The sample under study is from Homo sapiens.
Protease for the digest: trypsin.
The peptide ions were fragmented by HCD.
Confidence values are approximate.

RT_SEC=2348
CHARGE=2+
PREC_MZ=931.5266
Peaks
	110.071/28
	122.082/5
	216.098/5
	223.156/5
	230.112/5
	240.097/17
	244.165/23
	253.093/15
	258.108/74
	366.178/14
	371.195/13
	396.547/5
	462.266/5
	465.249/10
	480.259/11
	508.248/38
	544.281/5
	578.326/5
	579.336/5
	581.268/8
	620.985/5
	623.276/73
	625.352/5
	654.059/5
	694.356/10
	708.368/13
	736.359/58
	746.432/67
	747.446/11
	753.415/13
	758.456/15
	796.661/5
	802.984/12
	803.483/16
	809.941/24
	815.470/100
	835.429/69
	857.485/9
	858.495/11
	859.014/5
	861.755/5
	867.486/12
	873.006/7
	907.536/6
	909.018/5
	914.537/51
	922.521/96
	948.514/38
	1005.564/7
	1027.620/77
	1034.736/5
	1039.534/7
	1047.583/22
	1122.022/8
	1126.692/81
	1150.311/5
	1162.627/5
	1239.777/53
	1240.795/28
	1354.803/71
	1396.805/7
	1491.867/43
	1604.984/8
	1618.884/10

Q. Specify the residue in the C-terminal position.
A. Residue: lysine (K).

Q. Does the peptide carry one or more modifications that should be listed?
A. Yes. Mods: acetylation on the N-terminus.

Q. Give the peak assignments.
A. 244.165 -> y2 +PK, 758.456 -> y7, 815.470 -> y8 +G, 914.537 -> y9 +V, 1027.620 -> y10 +L, 1126.692 -> y11 +V, 1239.777 -> y12 +I, 1354.803 -> y13 +D, 1491.867 -> y14 +H, 746.432 -> y14++, 802.984 -> y15++ +I, 258.108 -> b2 +[Acetyl]-SQ, 371.195 -> b3 +I, 508.248 -> b4 +H, 623.276 -> b5 +D, 736.359 -> b6 +I, 835.429 -> b7 +V, 948.514 -> b8 +L, 1047.583 -> b9 +V, 753.415 -> b14++, 1618.884 -> b15 +I, 809.941 -> b15++, 858.495 -> y16-NH3++, 240.097 -> b2-H2O, 230.112 -> a2, 480.259 -> a4, 708.368 -> a6, 922.521 -> precursor-H2O++, 253.093 -> int. HD, 366.178 -> int. IHD, 110.071 -> H immonium, 803.483 -> y15++ isotope

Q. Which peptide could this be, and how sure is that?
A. [Acetyl]-SQIHDIVLVGGSTRIPK (prob. 99%)

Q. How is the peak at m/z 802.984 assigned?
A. m/z 802.984 = y15++; the last 15 residues (IHDIVLVGGSTRIPK), charge 2+.